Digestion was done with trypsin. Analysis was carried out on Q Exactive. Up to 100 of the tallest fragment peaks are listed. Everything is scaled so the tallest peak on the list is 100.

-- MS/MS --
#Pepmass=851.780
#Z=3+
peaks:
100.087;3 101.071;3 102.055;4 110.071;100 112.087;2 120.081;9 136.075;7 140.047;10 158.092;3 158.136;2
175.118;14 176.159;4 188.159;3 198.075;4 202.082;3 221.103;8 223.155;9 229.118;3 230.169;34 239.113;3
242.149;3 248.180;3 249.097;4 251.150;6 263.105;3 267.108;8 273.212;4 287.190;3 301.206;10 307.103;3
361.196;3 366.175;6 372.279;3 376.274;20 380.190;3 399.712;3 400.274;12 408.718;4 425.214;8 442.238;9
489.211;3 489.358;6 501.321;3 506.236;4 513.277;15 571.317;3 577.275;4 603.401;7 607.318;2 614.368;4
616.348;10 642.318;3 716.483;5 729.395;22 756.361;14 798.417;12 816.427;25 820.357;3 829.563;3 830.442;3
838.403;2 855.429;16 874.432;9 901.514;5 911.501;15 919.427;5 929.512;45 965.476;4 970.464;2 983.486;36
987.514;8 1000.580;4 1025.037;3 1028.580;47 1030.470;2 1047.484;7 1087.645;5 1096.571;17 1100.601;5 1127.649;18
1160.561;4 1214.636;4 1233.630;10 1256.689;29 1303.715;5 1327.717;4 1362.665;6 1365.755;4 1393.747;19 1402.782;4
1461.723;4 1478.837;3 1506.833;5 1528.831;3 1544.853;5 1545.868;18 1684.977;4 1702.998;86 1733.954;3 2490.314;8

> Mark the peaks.
y1 at 175.12, y4 at 506.24, y5 at 577.28, y7 at 820.36, y8 at 919.43, y9 at 1047.48, y10 at 1160.56, b1 at 287.19, b2 at 400.27, b4 at 614.37, b5 at 729.40, b6 at 816.43, b7 at 929.51, b8 at 1028.58, b9 at 1127.65, b10 at 1256.69, b11 at 1393.75, b12 at 1506.83, b14 at 1733.95, y1-NH3 at 158.09, y4-CH4SO at 442.24, y4-NH3 at 489.21, y5-CH4SO at 513.28, y6-CH4SO at 642.32, y7-CH4SO at 756.36, y8-CH4SO at 855.43, y9-CH4SO at 983.49, y10-CH4SO at 1096.57, y11-CH4SO at 1233.63, y12-CH4SO at 1362.67, b6-H2O at 798.42, b7-H2O at 911.50, a2 at 372.28, a7 at 901.51, a8 at 1000.58, a11 at 1365.76, a12 at 1478.84, precursor-CH4SO+++ at 830.44, HI-CO internal at 223.16, LD internal at 229.12, EH-CO internal at 239.11, IQ internal at 242.15, EH-H2O internal at 249.10, HI internal at 251.15, EH internal at 267.11, VEH internal at 366.18, EHI internal at 380.19, immonium Q at 101.07, immonium E at 102.06, immonium H at 110.07, immonium R-NH3 at 112.09, whole tag at 230.17

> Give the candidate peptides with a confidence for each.
  [+229.1629]-GLDVDSLVVEHIQVNEAPSM[+15.9949]R [secure, 99%]

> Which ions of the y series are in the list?
y1, y4, y5, y7, y8, y9 and y10.

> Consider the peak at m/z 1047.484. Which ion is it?
That peak, m/z 1047.484, is y9: the last 9 residues (QVNEAPSMR), charge 1+.